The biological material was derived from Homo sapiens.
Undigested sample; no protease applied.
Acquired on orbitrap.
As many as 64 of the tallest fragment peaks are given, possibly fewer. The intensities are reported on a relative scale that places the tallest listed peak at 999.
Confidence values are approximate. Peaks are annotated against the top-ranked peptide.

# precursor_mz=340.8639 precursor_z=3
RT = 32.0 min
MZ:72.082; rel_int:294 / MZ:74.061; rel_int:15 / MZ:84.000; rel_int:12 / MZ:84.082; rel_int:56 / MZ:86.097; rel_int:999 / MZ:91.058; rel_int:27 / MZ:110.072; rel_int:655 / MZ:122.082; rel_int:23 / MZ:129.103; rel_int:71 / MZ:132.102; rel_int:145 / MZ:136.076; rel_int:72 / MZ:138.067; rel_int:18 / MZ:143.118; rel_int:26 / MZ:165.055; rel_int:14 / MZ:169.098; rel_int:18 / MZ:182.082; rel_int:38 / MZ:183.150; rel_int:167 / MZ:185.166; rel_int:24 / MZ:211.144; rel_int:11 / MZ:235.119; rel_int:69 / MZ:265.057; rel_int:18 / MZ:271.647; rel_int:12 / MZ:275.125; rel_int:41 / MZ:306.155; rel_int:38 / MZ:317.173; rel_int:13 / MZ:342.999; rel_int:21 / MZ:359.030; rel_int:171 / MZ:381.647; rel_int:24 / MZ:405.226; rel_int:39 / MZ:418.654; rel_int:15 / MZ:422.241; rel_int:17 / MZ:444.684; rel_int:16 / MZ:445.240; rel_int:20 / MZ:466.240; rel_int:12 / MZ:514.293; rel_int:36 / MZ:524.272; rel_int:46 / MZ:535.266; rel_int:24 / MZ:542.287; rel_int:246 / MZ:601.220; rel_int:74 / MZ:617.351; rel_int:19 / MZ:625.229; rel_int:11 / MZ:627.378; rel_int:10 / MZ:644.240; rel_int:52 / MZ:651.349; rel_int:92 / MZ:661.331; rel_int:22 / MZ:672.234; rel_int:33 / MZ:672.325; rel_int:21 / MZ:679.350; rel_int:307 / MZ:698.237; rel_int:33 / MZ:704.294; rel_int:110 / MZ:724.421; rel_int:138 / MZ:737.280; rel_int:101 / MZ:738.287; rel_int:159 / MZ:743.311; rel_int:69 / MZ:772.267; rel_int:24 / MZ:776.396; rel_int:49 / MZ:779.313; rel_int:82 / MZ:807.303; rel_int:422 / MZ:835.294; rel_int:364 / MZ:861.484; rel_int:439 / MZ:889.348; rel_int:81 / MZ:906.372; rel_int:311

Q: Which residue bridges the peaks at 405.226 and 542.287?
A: Here the gap is 137.061, a match for histidine (H) with its residue mass of 137.059.

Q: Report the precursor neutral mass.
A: The calculation (m/z − 1.00728) × 3 returns 1019.570 Da.

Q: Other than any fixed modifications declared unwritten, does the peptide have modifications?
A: No, nothing to report.

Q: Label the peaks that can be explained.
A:
* 132.10 = y1
* 235.12 = b2
* 306.16 = b3
* 405.23 = b4
* 542.29 = b5
* 271.65 = b5^2+
* 679.35 = b6
* 776.40 = b7
* 445.24 = b8^2+
* 524.27 = b5-H2O
* 661.33 = b6-H2O
* 514.29 = a5
* 651.35 = a6
* 169.10 = PA internal
* 183.15 = PI-CO internal
* 211.14 = PI internal
* 275.13 = HH internal
* 72.08 = imm V
* 86.10 = imm L/I
* 110.07 = imm H

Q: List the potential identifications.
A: {"HPAVHHPIL": 0.99}